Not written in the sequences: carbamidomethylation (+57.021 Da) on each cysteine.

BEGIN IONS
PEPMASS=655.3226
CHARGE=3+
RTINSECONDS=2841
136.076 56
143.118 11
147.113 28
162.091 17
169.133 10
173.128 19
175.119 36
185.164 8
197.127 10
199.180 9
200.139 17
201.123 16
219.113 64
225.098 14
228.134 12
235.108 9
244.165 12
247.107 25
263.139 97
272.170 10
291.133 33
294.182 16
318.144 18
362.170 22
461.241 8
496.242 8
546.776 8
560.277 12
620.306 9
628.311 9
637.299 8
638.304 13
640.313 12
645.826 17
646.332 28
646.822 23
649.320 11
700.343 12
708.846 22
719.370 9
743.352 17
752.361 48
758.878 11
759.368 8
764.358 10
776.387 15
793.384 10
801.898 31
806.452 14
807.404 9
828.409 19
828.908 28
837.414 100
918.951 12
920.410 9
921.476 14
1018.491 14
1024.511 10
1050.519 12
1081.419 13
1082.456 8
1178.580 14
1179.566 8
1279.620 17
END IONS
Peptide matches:
* (+26)-TYAVSHTQEDLNREFK 0.80
Identified fragments:
| m/z | ion |
|---|---|
| 136.08 | imm. Y |
| 147.11 | y1 |
| 200.14 | internal LN-CO |
| 225.10 | internal SH |
| 228.13 | internal LN |
| 235.11 | internal YA |
| 263.14 | a2 |
| 291.13 | b2 |
| 294.18 | y2 |
| 362.17 | b3 |
| 461.24 | b4 |
| 640.31 | y10^2 |
| 649.32 | precursor-H2O^3 |
| 708.85 | y11^2 |
| 743.35 | y12-H2O^2 |
| 752.36 | y12^2 |
| 793.38 | y13-NH3^2 |
| 801.90 | y13^2 |
| 806.45 | y6 |
| 828.41 | y14-H2O^2 |
| 828.91 | y14-NH3^2 |
| 837.41 | y14^2 |
| 918.95 | y15^2 |
| 921.48 | y7 |
| 1050.52 | y8 |
| 1178.58 | y9 |
| 1279.62 | y10 |

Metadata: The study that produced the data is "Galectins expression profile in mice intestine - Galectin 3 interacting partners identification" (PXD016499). Sampled organism(s): Mus musculus. Sample details: strain: C57BL/6; material: jejunum enterocytes. The digest was prepared with trypsin. The peptide ions were fragmented by HCD.